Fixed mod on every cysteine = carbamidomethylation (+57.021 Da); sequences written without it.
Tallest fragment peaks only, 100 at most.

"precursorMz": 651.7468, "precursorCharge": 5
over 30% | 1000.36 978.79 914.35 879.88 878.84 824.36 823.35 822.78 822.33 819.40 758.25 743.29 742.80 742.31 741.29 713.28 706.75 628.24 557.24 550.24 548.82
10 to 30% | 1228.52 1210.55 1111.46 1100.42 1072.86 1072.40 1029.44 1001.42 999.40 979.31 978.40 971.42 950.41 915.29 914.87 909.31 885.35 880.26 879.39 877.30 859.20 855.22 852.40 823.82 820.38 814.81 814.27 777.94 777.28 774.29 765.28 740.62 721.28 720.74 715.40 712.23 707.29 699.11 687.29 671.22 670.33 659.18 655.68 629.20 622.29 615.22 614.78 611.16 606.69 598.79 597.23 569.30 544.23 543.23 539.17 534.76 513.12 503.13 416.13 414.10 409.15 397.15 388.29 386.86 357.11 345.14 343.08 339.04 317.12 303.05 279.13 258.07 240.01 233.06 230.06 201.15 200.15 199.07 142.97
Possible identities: {"IAKEEGILSGISTGAALCAAIEVGKRPENDGK": "almost certain, 99%"}
Modifications: only the fixed ones | Monoisotopic mass: 3253.6976 Da | Mass error: -0.0 ppm | Share of listed intensity explained: 25% | Cleavages seen: 13 of 31 | Measured neutral mass: 3253.698 Da | Order taken from the database: I1-G6, L8-I11, S12-T13, G14-A15, A20-I21, G24-R26, P27-K32
Peak identities:
y6	659.18
y9	1000.36
y10^2	550.24
y11	1228.52
y13^2	706.75
y14^2	742.31
y15^2	822.33
y16^2	878.84
y17^2	914.35
y19^2	978.79
y21^2	1072.40
b6	628.24
b7	741.29
b11	1111.46
y4-NH3	416.13
y11-H2O	1210.55
y9 isotope	1001.42

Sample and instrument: Derived from Trichodesmium erythraeum IMS101. Experimental condition: strain: IMS101. Digestion enzyme: trypsin. Instrument | Orbitrap Fusion. MS2 resolution: low (0.5 m/z tolerance).